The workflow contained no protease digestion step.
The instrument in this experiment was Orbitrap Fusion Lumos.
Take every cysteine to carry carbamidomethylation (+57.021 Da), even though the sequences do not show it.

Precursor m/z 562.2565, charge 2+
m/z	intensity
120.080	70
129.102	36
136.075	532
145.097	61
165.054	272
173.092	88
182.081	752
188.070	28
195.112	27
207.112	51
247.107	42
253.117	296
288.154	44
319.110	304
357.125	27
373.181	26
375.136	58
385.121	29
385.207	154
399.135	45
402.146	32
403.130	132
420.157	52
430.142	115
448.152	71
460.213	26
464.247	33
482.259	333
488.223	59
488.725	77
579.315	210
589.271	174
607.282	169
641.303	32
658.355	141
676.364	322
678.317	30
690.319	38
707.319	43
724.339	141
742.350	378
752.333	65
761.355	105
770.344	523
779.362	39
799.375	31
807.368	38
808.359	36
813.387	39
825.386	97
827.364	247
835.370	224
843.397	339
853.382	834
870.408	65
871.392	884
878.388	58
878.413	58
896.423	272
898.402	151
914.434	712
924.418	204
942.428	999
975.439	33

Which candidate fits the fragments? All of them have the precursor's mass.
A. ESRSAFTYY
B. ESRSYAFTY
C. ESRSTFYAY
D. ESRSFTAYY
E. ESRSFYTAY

Answer: E

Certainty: secure
Labelled peaks:
ion	m/z
imm F	120.08
imm Y	136.08
TA-CO internal	145.10
TA internal	173.09
y1	182.08
y2	253.12
b3	373.18
b4	460.21
y8-H2O^2	488.73
b5-H2O	589.27
b5	607.28
a6	742.35
b6-H2O	752.33
b6	770.34
a7	843.40
b7-H2O	853.38
b7	871.39
a8	914.43
b8-H2O	924.42
b8	942.43